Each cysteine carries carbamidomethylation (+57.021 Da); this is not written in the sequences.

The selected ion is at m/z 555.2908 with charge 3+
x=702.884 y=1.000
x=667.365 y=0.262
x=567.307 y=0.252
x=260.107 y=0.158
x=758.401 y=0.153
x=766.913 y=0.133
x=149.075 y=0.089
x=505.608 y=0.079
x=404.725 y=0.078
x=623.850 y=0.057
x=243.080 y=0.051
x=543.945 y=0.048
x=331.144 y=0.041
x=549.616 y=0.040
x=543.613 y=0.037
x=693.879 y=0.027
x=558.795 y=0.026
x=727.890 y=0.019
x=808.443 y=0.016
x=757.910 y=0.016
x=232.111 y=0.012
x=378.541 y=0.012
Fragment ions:
| m/z | ion |
|---|---|
| 702.884 | y12^2 |
| 667.365 | y11^2 |
| 567.307 | y9^2 |
| 260.107 | b2 |
| 758.401 | y13-NH3^2 |
| 766.913 | y13^2 |
| 404.725 | y6^2 |
| 623.850 | y10^2 |
| 243.080 | b2-NH3 |
| 331.144 | b3 |
| 549.616 | parent-NH3^3 |
| 693.879 | y12-H2O^2 |
| 558.795 | y9-NH3^2 |
| 808.443 | y6 |
| 757.910 | y13-H2O^2 |
| 232.111 | a2 |
Likeliest peptide: MQASLPLDNISYRR
P(correct): 0.90
Modifications: none; Chemical formula: C71H118N22O22S; Intensity explained: 89%; Measured neutral mass: 1662.851 Da; Stretches of unproven order: P6-D8, N9-R14

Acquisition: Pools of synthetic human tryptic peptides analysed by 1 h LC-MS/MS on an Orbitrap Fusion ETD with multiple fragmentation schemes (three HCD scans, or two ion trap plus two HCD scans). Sample conditions: run type: standard. Precursor fragmentation: HCD. Origin: chemical peptide synthesis.